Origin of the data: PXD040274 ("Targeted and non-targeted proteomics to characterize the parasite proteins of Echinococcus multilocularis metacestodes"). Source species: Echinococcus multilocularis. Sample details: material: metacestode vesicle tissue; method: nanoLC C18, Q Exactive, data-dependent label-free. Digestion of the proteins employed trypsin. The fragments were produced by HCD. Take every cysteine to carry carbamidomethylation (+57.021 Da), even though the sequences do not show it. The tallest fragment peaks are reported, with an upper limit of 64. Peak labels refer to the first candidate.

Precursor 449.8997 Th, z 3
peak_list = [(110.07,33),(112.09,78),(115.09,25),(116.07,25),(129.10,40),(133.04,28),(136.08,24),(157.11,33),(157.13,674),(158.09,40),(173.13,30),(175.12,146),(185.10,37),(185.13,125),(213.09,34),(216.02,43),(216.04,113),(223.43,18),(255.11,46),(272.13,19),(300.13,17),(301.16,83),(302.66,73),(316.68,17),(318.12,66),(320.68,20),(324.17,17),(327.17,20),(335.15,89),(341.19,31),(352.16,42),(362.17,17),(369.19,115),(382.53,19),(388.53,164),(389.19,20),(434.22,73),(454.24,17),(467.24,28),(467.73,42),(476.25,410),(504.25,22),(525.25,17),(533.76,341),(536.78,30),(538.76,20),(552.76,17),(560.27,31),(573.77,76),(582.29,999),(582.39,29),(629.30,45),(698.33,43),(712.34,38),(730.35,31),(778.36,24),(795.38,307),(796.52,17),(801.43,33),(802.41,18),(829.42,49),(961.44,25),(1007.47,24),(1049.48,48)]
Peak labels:
y9++ 582.29
a2 157.13
y7++ 476.25
y8++ 533.76
y6 795.38
y9+++ 388.53
y1 175.12
b2 185.13
int(PDR) 369.19
y2 335.15
imm(R-NH3) 112.09
y9-NH3++ 573.77
y3 434.22
y2-NH3 318.12
y8-NH3 1049.48
int(PDRPY) 629.30
y5 698.33
y7-NH3++ 467.73
y1-NH3 158.09
int(PD) 213.09
y1-H2O 157.11
int(PDRPYT) 730.35
y7-H2O++ 467.24
imm(C(cam)) 133.04
y6-NH3 778.36
imm(Y) 136.08
y6-H2O++ 389.19
int(DR) 272.13
y8-NH3++ 525.25
int(PYT) 362.17
Putative peptide: ALPDRPYTVCR
Match confidence: high
PTMs: only the fixed ones
Molecular formula: C58H94N18O17S
Calculated mass: 1346.6765 Da
Precursor mass error: +0.6 ppm
Matched intensity: 79%
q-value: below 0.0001